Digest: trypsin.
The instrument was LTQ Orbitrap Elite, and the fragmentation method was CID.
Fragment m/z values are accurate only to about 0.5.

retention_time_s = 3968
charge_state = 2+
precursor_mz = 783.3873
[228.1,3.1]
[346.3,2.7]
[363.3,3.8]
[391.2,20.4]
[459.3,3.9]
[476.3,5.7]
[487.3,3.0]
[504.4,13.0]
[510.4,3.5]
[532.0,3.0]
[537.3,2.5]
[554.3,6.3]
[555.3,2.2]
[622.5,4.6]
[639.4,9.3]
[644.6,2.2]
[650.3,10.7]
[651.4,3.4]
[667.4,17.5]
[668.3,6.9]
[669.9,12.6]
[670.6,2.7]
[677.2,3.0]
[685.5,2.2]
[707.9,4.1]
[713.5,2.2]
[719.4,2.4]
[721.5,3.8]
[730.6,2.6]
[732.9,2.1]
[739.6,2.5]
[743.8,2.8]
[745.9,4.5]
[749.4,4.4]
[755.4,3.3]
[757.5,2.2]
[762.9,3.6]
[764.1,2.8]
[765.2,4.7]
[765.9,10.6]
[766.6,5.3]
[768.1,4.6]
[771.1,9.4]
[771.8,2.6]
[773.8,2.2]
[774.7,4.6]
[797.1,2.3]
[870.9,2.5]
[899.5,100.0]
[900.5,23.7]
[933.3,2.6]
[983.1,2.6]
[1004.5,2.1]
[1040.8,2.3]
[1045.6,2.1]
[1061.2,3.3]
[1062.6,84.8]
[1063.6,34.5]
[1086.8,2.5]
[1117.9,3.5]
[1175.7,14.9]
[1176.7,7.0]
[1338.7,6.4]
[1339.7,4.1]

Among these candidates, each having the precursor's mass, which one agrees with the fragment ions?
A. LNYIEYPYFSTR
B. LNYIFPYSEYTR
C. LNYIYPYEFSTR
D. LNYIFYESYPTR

It's C: LNYIYPYEFSTR. Looking at matched b and y ions, we get 11 for A, 9 for B, 14 for C and 9 for D.

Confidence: near certain
Fragment annotation: y4 = 510.4 | y7 = 899.5 | y8 = 1062.6 | y8++ = 532.0 | y9 = 1175.7 | y10 = 1338.7 | y10++ = 669.9 | b2 = 228.1 | b3 = 391.2 | b4 = 504.4 | b5 = 667.4 | y3-NH3 = 346.3 | y8-NH3 = 1045.6 | b4-NH3 = 487.3 | b5-NH3 = 650.3 | a4 = 476.3 | y5 or a5 = 639.4 | b5-NH3 13C = 651.4 | b5 13C = 668.3 | y7 13C = 900.5 | y8 13C = 1063.6 | y9 13C = 1176.7 | y10 13C = 1339.7